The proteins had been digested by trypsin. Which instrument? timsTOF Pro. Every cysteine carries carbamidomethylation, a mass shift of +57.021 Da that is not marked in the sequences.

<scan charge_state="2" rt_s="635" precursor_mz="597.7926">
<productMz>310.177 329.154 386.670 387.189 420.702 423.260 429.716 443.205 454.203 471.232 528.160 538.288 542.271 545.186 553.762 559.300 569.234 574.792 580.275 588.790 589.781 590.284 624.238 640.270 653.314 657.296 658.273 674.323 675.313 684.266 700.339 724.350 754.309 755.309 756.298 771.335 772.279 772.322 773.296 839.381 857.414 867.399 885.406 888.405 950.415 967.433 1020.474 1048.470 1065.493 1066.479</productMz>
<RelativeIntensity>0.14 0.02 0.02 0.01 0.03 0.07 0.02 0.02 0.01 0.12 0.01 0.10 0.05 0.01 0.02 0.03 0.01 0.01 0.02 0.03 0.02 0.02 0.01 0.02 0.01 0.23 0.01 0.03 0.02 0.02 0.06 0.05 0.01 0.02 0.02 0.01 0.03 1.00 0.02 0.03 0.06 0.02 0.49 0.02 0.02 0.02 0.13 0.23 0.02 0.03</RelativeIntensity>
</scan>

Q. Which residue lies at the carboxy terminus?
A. Lysine, symbol K.

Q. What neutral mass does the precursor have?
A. In daltons, 1193.571, from (m/z − 1.00728) × 2.

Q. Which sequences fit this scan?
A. ARQDADDLYK
Confidence: 0.99

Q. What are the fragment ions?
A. 310.18 -> y2; 329.15 -> b6 2+; 386.67 -> b7 2+; 423.26 -> y3; 443.21 -> b8 2+; 454.20 -> b4-NH3; 471.23 -> b4; 538.29 -> y4; 542.27 -> b5; 553.76 -> y9-NH3 2+; 588.79 -> precursor-H2O 2+; 640.27 -> b6-NH3; 653.31 -> y5; 657.30 -> b6; 724.35 -> y6; 754.31 -> b7-H2O; 772.32 -> b7; 839.38 -> y7; 857.41 -> a8; 867.40 -> b8-H2O; 885.41 -> b8; 950.42 -> y8-NH3; 967.43 -> y8; 1020.47 -> a9; 1048.47 -> b9